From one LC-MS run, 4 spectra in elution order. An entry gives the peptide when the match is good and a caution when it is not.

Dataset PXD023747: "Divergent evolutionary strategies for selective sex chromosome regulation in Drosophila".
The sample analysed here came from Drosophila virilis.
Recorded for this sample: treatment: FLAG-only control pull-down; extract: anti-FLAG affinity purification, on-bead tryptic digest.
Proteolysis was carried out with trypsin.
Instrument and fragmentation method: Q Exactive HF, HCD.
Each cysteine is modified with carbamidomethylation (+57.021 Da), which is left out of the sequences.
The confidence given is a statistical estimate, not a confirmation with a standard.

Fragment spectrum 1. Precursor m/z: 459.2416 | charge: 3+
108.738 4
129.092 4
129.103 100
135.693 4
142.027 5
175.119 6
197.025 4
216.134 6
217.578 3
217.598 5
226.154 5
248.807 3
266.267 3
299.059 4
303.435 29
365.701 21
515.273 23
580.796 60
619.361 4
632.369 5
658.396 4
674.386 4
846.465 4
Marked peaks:
175.12 y1 +R
365.70 y6++
515.27 y9++ +LAD
580.80 y10++ +M
216.13 b2 +SK
Interpretation: SKMLADQAEARR, 85%

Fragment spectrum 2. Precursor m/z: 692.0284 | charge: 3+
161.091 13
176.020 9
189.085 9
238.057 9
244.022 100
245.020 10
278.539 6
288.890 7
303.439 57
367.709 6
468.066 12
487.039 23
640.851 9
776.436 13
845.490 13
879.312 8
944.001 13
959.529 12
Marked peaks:
845.49 y7
959.53 y8 +N
640.85 y11++ +IAH
776.44 y14++ +ATV
189.09 b2 +TS
161.09 a2
Interpretation: TSGNYATVIAHNPDTKKTR, 90%

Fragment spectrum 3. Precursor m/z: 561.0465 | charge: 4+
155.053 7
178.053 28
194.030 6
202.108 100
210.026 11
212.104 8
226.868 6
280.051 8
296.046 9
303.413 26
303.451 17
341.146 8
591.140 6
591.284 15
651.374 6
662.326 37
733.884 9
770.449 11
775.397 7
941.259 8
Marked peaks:
591.28 y5
662.33 y6 +A
775.40 y7 +I
770.45 b6
733.88 b12++
341.15 internal PNE
Interpretation: KKVWLDPNEINEIANTNSR, 60%

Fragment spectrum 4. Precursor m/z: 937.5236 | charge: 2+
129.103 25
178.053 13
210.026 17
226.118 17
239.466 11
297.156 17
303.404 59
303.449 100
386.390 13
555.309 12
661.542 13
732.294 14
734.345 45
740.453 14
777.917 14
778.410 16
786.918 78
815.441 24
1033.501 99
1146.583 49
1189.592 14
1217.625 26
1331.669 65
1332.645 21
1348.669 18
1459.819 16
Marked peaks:
734.35 b6
1033.50 b9 +ALD
1146.58 b10 +I
1217.63 b11 +A
1331.67 b12 +N
786.92 b14++ +KI
815.44 b15++ +G
777.92 b14-H2O++
778.41 b14-NH3++
Interpretation: LARDYDALDIANKIGII, 90%